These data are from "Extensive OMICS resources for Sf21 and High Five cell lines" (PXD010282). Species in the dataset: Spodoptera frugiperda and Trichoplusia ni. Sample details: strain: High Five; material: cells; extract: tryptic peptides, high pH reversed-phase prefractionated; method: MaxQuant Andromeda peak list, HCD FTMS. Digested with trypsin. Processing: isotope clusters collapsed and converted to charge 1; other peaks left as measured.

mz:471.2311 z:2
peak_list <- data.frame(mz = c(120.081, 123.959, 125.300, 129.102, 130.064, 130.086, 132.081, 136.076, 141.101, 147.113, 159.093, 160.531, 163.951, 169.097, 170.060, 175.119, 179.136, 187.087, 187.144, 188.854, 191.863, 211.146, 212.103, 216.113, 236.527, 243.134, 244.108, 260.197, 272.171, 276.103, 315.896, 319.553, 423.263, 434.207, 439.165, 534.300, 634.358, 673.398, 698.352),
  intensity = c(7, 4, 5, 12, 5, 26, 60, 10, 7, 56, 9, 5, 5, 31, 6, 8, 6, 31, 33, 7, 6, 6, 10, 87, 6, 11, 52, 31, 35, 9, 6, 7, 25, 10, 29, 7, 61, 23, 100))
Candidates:
* GWM(ox)QYIK - 95%
Calculated mass: 940.4477 Da
Precursor error: -0.0 ppm
Backbone bonds with an ion: 4 of 6
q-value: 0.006
Source protein: RNA helicase (LOC113500580, A0A7E5W9R2)
Position in protein: 461-467
Organism: Trichoplusia ni
Measured neutral mass: 940.448 Da
Matched peaks:
- 698.35: y5
- 216.11: a2
- 634.36: y5-CH4SO
- 147.11: y1
- 244.11: b2
- 260.20: y2
- 439.17: internal-M(ox)QY
- 130.09: y1-NH3
- 423.26: y3
- 129.10: y1-H2O
- 136.08: immonium Y
- 434.21: y6-NH3^2
- 159.09: immonium W
- 276.10: internal-M(ox)Q